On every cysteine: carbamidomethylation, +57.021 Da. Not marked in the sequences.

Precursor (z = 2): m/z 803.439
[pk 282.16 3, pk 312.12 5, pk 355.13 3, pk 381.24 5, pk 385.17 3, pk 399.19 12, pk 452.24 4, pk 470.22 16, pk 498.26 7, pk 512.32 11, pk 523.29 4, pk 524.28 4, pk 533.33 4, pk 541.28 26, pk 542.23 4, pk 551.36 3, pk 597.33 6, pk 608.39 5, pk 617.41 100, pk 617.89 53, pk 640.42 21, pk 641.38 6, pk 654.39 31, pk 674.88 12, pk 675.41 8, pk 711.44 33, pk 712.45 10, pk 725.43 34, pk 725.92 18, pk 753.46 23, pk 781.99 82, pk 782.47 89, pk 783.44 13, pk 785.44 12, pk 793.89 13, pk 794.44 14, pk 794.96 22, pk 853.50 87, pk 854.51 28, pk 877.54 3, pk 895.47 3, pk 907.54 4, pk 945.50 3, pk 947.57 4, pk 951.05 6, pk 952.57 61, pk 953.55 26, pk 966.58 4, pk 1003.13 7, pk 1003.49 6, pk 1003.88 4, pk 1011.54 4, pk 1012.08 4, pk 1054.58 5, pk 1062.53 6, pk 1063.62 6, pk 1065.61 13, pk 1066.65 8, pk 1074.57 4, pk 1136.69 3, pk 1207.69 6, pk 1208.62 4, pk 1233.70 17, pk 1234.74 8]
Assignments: 312.12 (y2 +HR); 399.19 (y3 +S); 512.32 (y4 +L); 640.42 (y5 +Q); 711.44 (y6 +A); 782.47 (y7 +A); 853.50 (y8 +A); 952.57 (y9 +V); 1065.61 (y10 +L); 533.33 (y10^2); 1136.69 (y11 +A); 1233.70 (y12 +P); 617.41 (y12^2); 674.88 (y13^2 +D); 725.43 (y14^2 +T); 470.22 (b4); 541.28 (b5 +A); 654.39 (b6 +L); 753.46 (b7 +V); 895.47 (b9 +AA); 966.58 (b10 +A); 1207.69 (b12 +QL); 381.24 (y3-H2O); 355.13 (b3-H2O); 452.24 (b4-H2O); 523.29 (b5-H2O); 877.54 (b9-H2O); 794.44 (p-H2O^2); 542.23 (b5 isotope); 641.38 (y5 isotope); 712.45 (y6 isotope); 783.44 (y7 isotope); 854.51 (y8 isotope); 953.55 (y9 isotope); 1066.65 (y10 isotope); 1208.62 (b12 isotope); 1234.74 (y12 isotope)
Likeliest peptide: [+43.0058]-ITDPALVAAAQLSHR
Probability: 90%
Calculated mass: 1604.8635 Da
Backbone bonds with an ion: 13 of 14
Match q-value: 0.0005
Protein match: Chaperone protein ClpB (clpB, A0A1E7YLA4)
Residues: 365-379
Protein's organism: Acidithiobacillus caldus
Residues the ladder does not order: H14-R15

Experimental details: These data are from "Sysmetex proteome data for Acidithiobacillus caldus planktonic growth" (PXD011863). The sample was taken from Acidithiobacillus caldus. Experimental condition: material: planktonic cells. Enzyme: trypsin. Which instrument? LTQ Orbitrap Elite. MS2 resolution: low (0.5 m/z tolerance).